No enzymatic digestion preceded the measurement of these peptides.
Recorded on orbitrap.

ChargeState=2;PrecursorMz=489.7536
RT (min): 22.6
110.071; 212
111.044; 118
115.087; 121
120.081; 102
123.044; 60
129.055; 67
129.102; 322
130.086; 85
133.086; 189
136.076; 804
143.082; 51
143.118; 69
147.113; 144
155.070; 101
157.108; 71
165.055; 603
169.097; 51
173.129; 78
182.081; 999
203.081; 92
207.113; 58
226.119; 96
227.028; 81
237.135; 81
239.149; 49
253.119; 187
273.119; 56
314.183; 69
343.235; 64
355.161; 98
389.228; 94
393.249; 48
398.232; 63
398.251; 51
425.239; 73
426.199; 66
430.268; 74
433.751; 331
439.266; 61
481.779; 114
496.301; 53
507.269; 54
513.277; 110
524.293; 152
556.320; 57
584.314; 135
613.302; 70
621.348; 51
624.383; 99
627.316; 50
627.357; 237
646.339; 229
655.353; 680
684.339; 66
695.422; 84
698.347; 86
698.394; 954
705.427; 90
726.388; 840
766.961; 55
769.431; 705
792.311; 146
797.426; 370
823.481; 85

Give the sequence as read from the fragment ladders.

Precursor (2+) at m/z 489.7536: neutral mass 977.493 Da.

Beginning at a proton (1.007), read the b ions from the N-terminus:
b 398.251: +397.244 = residues left unassigned
b 513.277: +115.026 = D
b 584.314: +71.037 = A
b 655.353: +71.039 = A
b 726.388: +71.035 = A
b 797.426: +71.038 = A
From the final b ion to the full peptide (MH+, water subtracted): 163.06 = Y

So far the sequence reads <397.244>DAAAAY, with masses in place of the unread parts.

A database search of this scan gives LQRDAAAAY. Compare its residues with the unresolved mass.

The gap of 397.244 is LQR, calculated 397.244.
The peptide's calculated mass is 977.493 Da.

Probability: 99%
Annotated peaks:
136.08 → imm. Y
182.08 → y(1)
253.12 → y(2)
398.25 → b(3)
513.28 → b(4)
556.32 → a(5)
584.31 → b(5)
627.36 → a(6)
655.35 → b(6)
698.39 → a(7)
726.39 → b(7)
769.43 → a(8)
797.43 → b(8)